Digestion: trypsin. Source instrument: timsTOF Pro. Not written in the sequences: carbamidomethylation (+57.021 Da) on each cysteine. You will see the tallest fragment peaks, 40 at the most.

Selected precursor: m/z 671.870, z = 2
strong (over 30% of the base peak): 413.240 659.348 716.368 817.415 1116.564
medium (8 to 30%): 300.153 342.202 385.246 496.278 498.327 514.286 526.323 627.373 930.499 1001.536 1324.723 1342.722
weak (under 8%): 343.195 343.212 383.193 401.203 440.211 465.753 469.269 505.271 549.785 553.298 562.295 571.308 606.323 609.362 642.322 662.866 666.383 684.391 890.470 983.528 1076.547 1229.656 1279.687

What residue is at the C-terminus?
Arginine (R).

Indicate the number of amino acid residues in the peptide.
Residues: 14.

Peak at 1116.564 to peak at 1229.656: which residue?
Observed 113.092, residue mass 113.084, matched to leucine or isoleucine (L/I).

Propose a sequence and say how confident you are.
ILDALTGPGSTAAR
Est. probability: 0.99

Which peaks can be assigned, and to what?
300.153  int(LDA)
342.202  b3
343.195  int(ALTG)
385.246  a4
401.203  int(DALT)
413.240  b4
465.753  y10++
498.327  a5
505.271  y5
526.323  b5
549.785  y12-H2O++
562.295  y6
606.323  y13-H2O++
609.362  b6-H2O
627.373  b6
642.322  y7-NH3
659.348  y7
662.866  precursor-H2O++
666.383  b7-H2O
684.391  b7
716.368  y8
817.415  y9
930.499  y10
983.528  y11-H2O
1001.536  y11
1116.564  y12
1229.656  y13

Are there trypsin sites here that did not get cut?
The peptide contains none.

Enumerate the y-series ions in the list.
y5, y6, y7, y8, y9, y10, y11, y12 and y13.